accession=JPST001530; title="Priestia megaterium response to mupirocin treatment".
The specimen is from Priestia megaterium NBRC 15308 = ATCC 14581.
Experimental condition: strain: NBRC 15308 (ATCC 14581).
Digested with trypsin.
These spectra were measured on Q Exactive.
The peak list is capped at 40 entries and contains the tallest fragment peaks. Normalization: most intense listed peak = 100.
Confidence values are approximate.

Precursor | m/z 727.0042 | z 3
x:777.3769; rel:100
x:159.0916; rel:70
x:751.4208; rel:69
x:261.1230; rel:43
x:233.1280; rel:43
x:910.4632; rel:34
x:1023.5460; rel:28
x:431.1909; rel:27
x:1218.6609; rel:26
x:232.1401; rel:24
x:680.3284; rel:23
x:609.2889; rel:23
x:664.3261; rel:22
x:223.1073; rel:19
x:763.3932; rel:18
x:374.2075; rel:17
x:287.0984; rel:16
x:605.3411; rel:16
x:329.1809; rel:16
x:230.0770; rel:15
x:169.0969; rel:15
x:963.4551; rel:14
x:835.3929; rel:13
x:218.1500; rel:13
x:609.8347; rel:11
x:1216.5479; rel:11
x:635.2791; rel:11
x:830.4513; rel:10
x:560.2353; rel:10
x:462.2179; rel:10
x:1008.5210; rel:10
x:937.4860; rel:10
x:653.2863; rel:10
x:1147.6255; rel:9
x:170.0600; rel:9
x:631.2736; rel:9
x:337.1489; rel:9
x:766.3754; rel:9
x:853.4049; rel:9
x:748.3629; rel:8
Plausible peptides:
#1 LGHEDTISYEAWPAFDEAK | firm
Monoisotopic mass: 2177.9906 Da | Mass error: +0.1 ppm | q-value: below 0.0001 | Species: Priestia megaterium | Residues the ladder does not order: L1-T6, Y9-A11, D16-E17, A18-K19
Marked peaks:
* 159.0916 = imm(W)
* 218.1500 = y2
* 329.1809 = y3-18
* 431.1909 = internal-PAFD
* 462.2179 = y4
* 560.2353 = internal-PAFDE
* 609.2889 = y5
* 631.2736 = internal-PAFDEA
* 635.2791 = b6-18
* 653.2863 = b6
* 680.3284 = y6
* 748.3629 = b7-18
* 766.3754 = b7
* 777.3769 = y7
* 835.3929 = b8-18
* 853.4049 = b8
* 963.4551 = y8
* 1216.5479 = b11
Further peaks fit a co-eluting peptide: DNGLGDLNYPLAADPTHAVAR (3+), giving b2 230.0770, b3 287.0984, y7 751.4208, y9 937.4860, y10 1008.5210, y12 1218.6609